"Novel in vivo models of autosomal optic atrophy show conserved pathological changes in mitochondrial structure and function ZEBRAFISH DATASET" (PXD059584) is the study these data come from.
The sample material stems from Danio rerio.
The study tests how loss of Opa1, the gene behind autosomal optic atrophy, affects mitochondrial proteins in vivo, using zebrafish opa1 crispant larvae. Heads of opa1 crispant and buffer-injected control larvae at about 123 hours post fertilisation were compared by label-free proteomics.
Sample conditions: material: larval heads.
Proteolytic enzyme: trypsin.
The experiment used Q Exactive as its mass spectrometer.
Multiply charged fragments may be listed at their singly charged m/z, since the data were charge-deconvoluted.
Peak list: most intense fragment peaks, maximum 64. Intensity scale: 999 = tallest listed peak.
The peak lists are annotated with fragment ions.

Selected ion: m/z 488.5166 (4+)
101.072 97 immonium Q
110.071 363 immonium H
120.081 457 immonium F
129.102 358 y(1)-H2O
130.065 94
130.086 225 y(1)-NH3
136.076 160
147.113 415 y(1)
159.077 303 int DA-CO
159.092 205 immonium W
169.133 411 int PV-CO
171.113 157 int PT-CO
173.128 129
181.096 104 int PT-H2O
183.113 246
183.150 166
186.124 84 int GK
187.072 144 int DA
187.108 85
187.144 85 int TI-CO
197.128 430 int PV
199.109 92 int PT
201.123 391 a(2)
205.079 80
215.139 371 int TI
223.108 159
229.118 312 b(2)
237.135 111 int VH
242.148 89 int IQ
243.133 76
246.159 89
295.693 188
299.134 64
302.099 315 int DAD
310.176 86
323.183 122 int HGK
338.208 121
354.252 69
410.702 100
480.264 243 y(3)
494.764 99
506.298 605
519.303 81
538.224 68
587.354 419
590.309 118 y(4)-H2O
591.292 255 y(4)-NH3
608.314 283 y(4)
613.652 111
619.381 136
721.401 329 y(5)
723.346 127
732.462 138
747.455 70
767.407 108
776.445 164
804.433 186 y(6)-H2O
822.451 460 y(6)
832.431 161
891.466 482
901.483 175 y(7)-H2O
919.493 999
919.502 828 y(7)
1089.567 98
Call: LDADVHGKPVPTIQWFK (near certain)
Mods: none
Error: +0.5 ppm
Explained intensity: 60%
Species: Danio rerio
Neutral mass: 1950.037 Da
Residues the ladder does not order: L1-D2, A3-V10, W15-F16